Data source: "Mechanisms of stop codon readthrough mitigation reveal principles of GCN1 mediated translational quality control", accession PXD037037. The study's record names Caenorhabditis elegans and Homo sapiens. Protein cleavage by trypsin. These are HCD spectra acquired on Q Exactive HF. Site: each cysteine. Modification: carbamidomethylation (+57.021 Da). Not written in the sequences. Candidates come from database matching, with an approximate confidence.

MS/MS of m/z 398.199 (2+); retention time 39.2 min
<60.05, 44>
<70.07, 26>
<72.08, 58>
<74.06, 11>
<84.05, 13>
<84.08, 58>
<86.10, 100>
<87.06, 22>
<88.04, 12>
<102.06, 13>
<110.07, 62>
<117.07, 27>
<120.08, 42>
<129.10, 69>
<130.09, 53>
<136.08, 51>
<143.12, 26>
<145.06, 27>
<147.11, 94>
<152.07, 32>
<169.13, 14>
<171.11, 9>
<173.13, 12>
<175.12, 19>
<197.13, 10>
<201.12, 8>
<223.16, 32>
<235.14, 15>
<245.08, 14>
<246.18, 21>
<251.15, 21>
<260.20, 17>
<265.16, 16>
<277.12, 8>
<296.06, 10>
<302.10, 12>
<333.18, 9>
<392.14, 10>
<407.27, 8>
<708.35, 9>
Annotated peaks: 147.11 = y1 +K, 260.20 = y2 +I, 407.27 = y3 +F, 708.35 = y6 +GDE, 145.06 = b2 +SG, 129.10 = y1-H2O, 130.09 = y1-NH3, 60.05 = a1, 117.07 = a2, 302.10 = int GDE, 392.14 = int DEF, 84.05 = Imm-E-H2O, 84.08 = Imm-K-NH3, 86.10 = Imm-L/I, 88.04 = Imm-D, 102.06 = Imm-E, 120.08 = Imm-F
Match: SGDEFIK
Chance of being right: 99%
Alternatives: none found
Formula: C35H54N8O13
Share of listed intensity explained: 54%
Observed mass: 794.383 Da
Residues the ladder does not order: D3-E4